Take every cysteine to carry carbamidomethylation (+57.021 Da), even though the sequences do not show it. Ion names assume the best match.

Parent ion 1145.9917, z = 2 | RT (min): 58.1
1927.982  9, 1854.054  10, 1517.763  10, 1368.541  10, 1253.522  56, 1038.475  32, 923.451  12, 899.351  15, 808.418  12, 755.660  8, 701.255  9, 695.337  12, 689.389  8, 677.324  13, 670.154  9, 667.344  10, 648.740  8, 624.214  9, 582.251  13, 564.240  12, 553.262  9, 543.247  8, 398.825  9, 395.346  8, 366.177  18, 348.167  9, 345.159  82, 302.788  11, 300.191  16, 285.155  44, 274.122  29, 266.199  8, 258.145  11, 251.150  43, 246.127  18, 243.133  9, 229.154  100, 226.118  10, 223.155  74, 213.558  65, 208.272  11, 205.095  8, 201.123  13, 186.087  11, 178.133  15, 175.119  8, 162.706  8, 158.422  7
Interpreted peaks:
mz,ion
553.262,y4
899.351,y7
1253.522,y10
1368.541,y11
251.150,b2
366.177,b3
582.251,b5
695.337,b6
808.418,b7
923.451,b8
1038.475,b9
258.145,y2-18
348.167,b3-18
564.240,b5-18
677.324,b6-18
223.155,a2
667.344,a6
701.255,internal-PQECAD
Candidate peptides: {"HIDESLIDDPQECADNYEK": "99%"}
Backbone bonds with an ion: 9 of 18
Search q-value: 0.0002
Protein match: 6-phosphogluconolactonase-like protein 2 (SOL2, P37262)
Residues: 158-176
Organism: Saccharomyces cerevisiae
Order taken from the database: H1-I2, E4-S5, P10-E12, C13-D15, N16-K19

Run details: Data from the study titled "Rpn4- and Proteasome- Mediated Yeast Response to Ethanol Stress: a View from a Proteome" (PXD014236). The specimen is from Saccharomyces cerevisiae. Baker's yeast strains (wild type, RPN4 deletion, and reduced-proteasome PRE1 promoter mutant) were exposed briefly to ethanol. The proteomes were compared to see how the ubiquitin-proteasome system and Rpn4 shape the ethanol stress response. Cleavage enzyme: trypsin. Run on Q Exactive HF.